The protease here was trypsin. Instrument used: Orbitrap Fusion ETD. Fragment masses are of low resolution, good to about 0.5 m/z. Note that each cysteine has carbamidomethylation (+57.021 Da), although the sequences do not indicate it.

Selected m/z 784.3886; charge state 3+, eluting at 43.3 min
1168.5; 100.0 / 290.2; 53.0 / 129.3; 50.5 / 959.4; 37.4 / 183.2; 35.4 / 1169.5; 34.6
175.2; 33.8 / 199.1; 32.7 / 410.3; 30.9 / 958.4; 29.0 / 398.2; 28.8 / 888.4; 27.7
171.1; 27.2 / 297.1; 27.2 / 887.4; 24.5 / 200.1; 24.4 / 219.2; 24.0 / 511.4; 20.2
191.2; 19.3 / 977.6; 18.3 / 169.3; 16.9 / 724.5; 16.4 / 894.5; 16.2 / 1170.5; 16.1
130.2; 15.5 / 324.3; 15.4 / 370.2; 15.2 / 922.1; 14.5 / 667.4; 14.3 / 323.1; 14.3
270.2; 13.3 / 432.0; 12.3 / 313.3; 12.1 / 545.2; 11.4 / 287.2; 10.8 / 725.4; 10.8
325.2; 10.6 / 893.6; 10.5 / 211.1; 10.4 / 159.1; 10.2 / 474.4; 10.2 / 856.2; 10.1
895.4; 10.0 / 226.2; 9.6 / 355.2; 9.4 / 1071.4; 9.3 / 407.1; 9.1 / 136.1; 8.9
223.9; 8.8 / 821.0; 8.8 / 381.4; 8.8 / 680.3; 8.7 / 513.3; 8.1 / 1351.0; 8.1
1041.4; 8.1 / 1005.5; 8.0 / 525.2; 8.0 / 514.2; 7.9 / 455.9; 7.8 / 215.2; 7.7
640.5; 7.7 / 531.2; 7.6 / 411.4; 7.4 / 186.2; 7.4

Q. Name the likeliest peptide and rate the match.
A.
1) TPAQLISDNDKPLAYGYVDDR 99%

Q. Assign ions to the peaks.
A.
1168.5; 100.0 y10 / 290.2; 53.0 y2 / 129.3; 50.5 ? / 959.4; 37.4 ? / 183.2; 35.4 ? / 1169.5; 34.6 y10 M+1
175.2; 33.8 y1 / 199.1; 32.7 b2 / 410.3; 30.9 ? / 958.4; 29.0 y8 / 398.2; 28.8 b4 / 888.4; 27.7 ?
171.1; 27.2 a2 / 297.1; 27.2 ? / 887.4; 24.5 y7 / 200.1; 24.4 ? / 219.2; 24.0 ? / 511.4; 20.2 b5
191.2; 19.3 ? / 977.6; 18.3 y17^2 / 169.3; 16.9 ? / 724.5; 16.4 y6 / 894.5; 16.2 ? / 1170.5; 16.1 ?
130.2; 15.5 ? / 324.3; 15.4 ? / 370.2; 15.2 a4 / 922.1; 14.5 ? / 667.4; 14.3 y5 / 323.1; 14.3 ?
270.2; 13.3 b3 / 432.0; 12.3 ? / 313.3; 12.1 ? / 545.2; 11.4 ? / 287.2; 10.8 ? / 725.4; 10.8 ?
325.2; 10.6 ? / 893.6; 10.5 ? / 211.1; 10.4 ? / 159.1; 10.2 ? / 474.4; 10.2 ? / 856.2; 10.1 ?
895.4; 10.0 ? / 226.2; 9.6 ? / 355.2; 9.4 ? / 1071.4; 9.3 y9 / 407.1; 9.1 ? / 136.1; 8.9 Y immonium
223.9; 8.8 ? / 821.0; 8.8 y14^2 / 381.4; 8.8 ? / 680.3; 8.7 ? / 513.3; 8.1 ? / 1351.0; 8.1 ?
1041.4; 8.1 y18^2 / 1005.5; 8.0 ? / 525.2; 8.0 ? / 514.2; 7.9 ? / 455.9; 7.8 ? / 215.2; 7.7 ?
640.5; 7.7 ? / 531.2; 7.6 ? / 411.4; 7.4 ? / 186.2; 7.4 ?

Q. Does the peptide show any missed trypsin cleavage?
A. It has none.